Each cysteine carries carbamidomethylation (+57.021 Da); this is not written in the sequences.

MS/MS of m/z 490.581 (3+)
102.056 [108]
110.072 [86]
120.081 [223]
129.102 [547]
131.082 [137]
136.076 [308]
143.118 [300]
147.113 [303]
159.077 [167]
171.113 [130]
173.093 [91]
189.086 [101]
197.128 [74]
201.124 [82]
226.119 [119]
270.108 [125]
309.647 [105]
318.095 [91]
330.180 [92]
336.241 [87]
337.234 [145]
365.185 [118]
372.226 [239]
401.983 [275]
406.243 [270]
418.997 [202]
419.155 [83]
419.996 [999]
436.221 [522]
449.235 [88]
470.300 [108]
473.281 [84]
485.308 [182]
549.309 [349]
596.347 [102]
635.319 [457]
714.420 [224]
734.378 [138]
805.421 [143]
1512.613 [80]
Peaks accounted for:
y1-H2O	129.102
y4	436.221
y5	549.309
imm Y	136.076
y1	147.113
y4-CH4SO	372.226
y7-CH4SO	714.420
y5-CH4SO	485.308
b2	159.077
a2	131.082
b3-H2O	270.108
y3	365.185
imm E	102.056
Call: ASEYGLATQIAAM(ox)K (confidence 0.90)
Modified residues: oxidation on M13
Elemental formula: C63H104N16O22S
Share of listed intensity explained: 41%
Bonds covered: 5 of 13
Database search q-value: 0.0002
Protein: Dipeptidyl-peptidase (SAMN05444388_103407, A0A1M5LBB3)
Protein positions: 460-473
Protein's organism: Flavobacterium johnsoniae
Residues whose order the peaks leave open: A1-S2, E3-Q9, A12-M13

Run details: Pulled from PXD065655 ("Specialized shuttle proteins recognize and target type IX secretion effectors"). The sample was obtained from Flavobacterium johnsoniae. Sample details: strain: CJ1827 (streptomycin-resistant derivative of ATCC 17061); material: cell lysate; medium: Casitone Yeast Extract (CYE); extract: anti-GFP co-immunoprecipitation after DSSO cross-linking. Proteolysis was carried out with trypsin. The instrument used was Q Exactive Plus. Fragment m/z values are singly charged equivalents where a charge could be assigned, and as recorded otherwise.